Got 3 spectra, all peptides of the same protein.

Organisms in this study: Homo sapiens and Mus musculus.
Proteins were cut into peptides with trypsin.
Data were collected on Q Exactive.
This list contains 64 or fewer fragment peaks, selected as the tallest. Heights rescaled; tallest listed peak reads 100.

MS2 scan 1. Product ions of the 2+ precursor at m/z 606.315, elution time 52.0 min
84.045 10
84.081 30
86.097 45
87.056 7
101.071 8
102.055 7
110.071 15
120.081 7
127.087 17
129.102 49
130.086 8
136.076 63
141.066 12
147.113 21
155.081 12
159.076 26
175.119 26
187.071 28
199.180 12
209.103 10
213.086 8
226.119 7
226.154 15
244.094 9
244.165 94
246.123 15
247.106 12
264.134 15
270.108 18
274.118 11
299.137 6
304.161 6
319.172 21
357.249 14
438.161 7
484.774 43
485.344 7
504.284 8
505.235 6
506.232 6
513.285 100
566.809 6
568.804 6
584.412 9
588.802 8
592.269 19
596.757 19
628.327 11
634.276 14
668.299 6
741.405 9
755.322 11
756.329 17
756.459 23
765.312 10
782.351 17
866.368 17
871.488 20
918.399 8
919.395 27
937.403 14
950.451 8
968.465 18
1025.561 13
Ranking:
#1 GEGPDGDVKLPK | 99%
Fragment ions:
* 147.113 = y1
* 244.165 = y2
* 357.249 = y3
* 485.344 = y4
* 584.412 = y5
* 756.459 = y7
* 871.488 = y8
* 484.774 = y9++
* 1025.561 = y10
* 513.285 = y10++
* 187.071 = b2
* 244.094 = b3
* 968.465 = b10
* 129.102 = y1-H2O
* 130.086 = y1-NH3
* 226.154 = y2-H2O
* 504.284 = y10-H2O++
* 568.804 = y11-H2O++
* 438.161 = b5-H2O
* 950.451 = b10-H2O
* 159.076 = a2
* 127.087 = int. GP-CO
* 155.081 = int. GP
* 213.086 = int. PD
* 270.108 = int. GPD
* 84.045 = Imm-E-H2O
* 84.081 = Imm-K-NH3
* 86.097 = Imm-L/I
* 102.055 = Imm-E
Probable second peptide in the scan: AHLGSSDNVATMSNEER (3+), giving y1 175.119, b2 209.103, y2 304.161, y5 634.276, b7 668.299, y7 866.368, y8 937.403

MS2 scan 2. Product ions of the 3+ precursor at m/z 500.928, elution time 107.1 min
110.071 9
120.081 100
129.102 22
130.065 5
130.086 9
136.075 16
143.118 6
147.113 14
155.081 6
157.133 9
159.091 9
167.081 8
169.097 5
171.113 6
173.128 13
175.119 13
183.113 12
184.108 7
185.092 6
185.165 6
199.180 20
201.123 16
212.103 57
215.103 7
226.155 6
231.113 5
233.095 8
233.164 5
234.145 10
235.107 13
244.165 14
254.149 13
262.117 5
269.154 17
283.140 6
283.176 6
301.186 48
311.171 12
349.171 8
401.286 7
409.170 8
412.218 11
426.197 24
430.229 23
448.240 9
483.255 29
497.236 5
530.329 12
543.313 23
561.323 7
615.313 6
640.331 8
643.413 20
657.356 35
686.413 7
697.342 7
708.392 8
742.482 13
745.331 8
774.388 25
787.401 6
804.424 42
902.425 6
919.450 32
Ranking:
#1 ISAPNVDFNLEGPK | 99%
Fragment ions:
* 147.113 = y1
* 244.165 = y2
* 301.186 = y3
* 430.229 = y4
* 543.313 = y5
* 657.356 = y6
* 804.424 = y7
* 919.450 = y8
* 615.313 = y11++
* 201.123 = b2
* 483.255 = b5
* 129.102 = y1-H2O
* 130.086 = y1-NH3
* 226.155 = y2-H2O
* 283.176 = y3-H2O
* 412.218 = y4-H2O
* 640.331 = y6-NH3
* 787.401 = y7-NH3
* 902.425 = y8-NH3
* 183.113 = b2-H2O
* 254.149 = b3-H2O
* 173.128 = a2
* 155.081 = int. GP
* 169.097 = int. AP
* 184.108 = int. PN-CO
* 212.103 = int. PN
* 215.103 = int. VD
* 262.117 = int. FN
* 283.140 = int. APN
* 311.171 = int. PNV
* 426.197 = int. PNVD
* 120.081 = Imm-F

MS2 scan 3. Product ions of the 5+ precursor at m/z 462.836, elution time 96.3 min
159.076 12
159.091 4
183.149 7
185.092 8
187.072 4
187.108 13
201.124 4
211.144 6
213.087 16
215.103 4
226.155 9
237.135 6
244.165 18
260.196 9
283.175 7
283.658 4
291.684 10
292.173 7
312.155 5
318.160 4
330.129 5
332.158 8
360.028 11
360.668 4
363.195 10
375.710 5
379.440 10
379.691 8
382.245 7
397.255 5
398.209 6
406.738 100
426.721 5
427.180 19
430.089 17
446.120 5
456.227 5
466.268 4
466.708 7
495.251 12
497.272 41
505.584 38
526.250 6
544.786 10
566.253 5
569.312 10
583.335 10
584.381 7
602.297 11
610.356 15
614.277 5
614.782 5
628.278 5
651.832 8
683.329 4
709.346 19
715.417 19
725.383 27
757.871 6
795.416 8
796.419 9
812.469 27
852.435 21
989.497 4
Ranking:
#1 GPKVDIDAPDVDVHGPDWHLK | 99%
Fragment ions:
* 260.196 = y2
* 397.255 = y3
* 583.335 = y4
* 292.173 = y4++
* 795.416 = y6
* 398.209 = y6++
* 852.435 = y7
* 426.721 = y7++
* 989.497 = y8
* 495.251 = y8++
* 544.786 = y9++
* 602.297 = y10++
* 651.832 = y11++
* 709.346 = y12++
* 757.871 = y13++
* 505.584 = y13+++
* 283.175 = b3
* 382.245 = b4
* 497.272 = b5
* 610.356 = b6
* 725.383 = b7
* 363.195 = b7++
* 796.419 = b8
* 283.658 = y4-NH3++
* 159.076 = int. DA-CO
* 185.092 = int. PD-CO
* 187.072 = int. DA
* 187.108 = int. VD-CO
* 213.087 = int. PD
* 215.103 = int. VD
* 226.155 = int. PK
* 237.135 = int. VH
* 312.155 = int. PDV
* 330.129 = int. DVD
* 427.180 = int. PDVD
* 526.250 = int. PDVDV
* 159.091 = Imm-W

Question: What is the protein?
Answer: Neuroblast differentiation-associated protein AHNAK (AHNAK, Q09666, Homo sapiens).